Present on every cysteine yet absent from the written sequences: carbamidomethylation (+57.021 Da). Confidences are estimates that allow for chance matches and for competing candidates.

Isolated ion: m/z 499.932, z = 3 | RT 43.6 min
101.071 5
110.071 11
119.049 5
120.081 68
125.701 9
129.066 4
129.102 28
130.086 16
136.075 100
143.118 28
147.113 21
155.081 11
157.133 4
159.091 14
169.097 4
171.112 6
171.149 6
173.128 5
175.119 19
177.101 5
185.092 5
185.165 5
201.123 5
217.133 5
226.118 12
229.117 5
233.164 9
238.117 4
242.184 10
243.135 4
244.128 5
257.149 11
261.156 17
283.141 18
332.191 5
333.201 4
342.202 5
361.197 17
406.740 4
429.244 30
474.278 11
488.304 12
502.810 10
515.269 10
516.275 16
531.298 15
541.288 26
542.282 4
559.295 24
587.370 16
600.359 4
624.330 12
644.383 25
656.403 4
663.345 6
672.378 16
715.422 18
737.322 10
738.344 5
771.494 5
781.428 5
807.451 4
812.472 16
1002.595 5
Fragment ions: y1 +K at 147.113, y2 +N at 261.156, y3 +A at 332.191, y4 +P at 429.244, y5 +S at 516.275, y6 +F at 663.345, b3 +RGF at 361.197, b5 +PT at 559.295, b6 +I at 672.378, y1-H2O at 129.102, y1-NH3 at 130.086, y2-NH3 at 244.128, b5-H2O at 541.288, a3 at 333.201, a5 at 531.298, a6 at 644.383, int PA at 169.097, int SP at 185.092, int PAN at 283.141, imm F at 120.081, imm Y at 136.075
Proposed peptides:
* RGFPTIYFSPANK (0.99)
PTMs: none
Elemental formula: C71H104N18O18
Monoisotopic mass: 1496.7776 Da
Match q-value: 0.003
Protein's organism: Homo sapiens
Termini: one end was not made by the enzyme

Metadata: The study covers Mycobacterium tuberculosis and Homo sapiens. Conditions of this sample: extract: FASP tryptic digest. Proteins were cut into peptides with trypsin. The spectra come from Q Exactive, and fragmentation was by HCD.